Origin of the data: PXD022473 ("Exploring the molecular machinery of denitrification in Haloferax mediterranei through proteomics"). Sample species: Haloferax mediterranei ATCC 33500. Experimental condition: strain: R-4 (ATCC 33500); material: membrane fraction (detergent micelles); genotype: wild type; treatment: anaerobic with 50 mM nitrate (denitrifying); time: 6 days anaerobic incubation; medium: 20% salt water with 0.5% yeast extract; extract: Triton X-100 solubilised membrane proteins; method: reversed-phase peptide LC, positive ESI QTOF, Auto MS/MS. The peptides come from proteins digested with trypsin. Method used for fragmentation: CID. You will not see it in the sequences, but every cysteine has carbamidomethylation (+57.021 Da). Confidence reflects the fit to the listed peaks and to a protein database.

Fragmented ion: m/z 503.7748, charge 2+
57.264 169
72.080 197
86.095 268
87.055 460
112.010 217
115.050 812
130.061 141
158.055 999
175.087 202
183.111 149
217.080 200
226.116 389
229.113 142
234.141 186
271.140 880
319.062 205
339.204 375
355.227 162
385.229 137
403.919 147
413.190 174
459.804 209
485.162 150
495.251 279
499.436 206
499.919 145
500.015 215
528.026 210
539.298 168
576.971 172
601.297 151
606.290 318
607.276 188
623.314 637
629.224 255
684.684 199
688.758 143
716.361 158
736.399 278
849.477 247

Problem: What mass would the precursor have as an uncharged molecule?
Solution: Computed: 1005.535 Da. Method: (m/z − 1.00728) × 2.

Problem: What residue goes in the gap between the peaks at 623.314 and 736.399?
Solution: A residue mass of 113.084, that of leucine or isoleucine (L/I), matches the observed gap of 113.085.

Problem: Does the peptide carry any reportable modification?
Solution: Yes, it is modified: carbamylation on the N-terminus.

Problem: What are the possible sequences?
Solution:
1. [+43.0058]-NLLQNFSK (prob. 0.90)

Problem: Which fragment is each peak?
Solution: y2 +SK (234.141); y4 +NF (495.251); y5 +Q (623.314); y6 +L (736.399); y7 +L (849.477); b1 +[+43.0058]-N (158.055); b2 +L (271.140); y5-NH3 (606.290); a1 (130.061); immonium L/I (86.095); immonium N (87.055)